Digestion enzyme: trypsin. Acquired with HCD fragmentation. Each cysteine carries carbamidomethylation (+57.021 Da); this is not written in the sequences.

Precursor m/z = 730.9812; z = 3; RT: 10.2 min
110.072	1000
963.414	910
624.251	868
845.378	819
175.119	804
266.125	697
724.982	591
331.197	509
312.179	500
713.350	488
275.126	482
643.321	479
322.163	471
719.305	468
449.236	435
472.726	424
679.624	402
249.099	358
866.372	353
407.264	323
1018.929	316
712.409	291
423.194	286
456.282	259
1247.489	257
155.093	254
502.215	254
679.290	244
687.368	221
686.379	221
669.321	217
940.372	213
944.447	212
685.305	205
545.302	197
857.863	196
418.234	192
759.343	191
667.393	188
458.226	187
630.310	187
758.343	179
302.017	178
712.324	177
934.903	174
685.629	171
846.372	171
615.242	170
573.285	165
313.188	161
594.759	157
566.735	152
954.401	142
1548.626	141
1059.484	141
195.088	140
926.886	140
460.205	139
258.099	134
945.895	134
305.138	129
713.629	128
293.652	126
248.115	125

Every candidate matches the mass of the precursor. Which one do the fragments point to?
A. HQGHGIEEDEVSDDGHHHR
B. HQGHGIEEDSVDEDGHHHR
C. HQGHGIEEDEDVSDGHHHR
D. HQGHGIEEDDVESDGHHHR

C, which is HQGHGIEEDEDVSDGHHHR. How many b and y ions match? 20 for A, 18 for B, 26 for C and 20 for D.

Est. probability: 0.99
Ion assignments: 175.12 (y1) | 312.18 (y2) | 449.24 (y3) | 293.65 (y4++) | 643.32 (y5) | 322.16 (y5++) | 758.34 (y6) | 845.38 (y7) | 423.19 (y7++) | 944.45 (y8) | 472.73 (y8++) | 1059.48 (y9) | 594.76 (y10++) | 866.37 (y15++) | 934.90 (y16++) | 963.41 (y17++) | 266.13 (b2) | 460.21 (b4) | 630.31 (b6) | 759.34 (b7) | 502.22 (b9++) | 566.74 (b10++) | 1247.49 (b11) | 624.25 (b11++) | 1548.63 (b14) | 940.37 (b17++) | 857.86 (y15-NH3++) | 954.40 (y17-H2O++) | 1018.93 (y18-NH3++) | 248.12 (b2-H2O) | 249.10 (b2-NH3) | 305.14 (b3-H2O) | 615.24 (b11-H2O++) | 724.98 (p-H2O+++) | 195.09 (internal-GH) | 275.13 (internal-HH) | 110.07 (imm. H)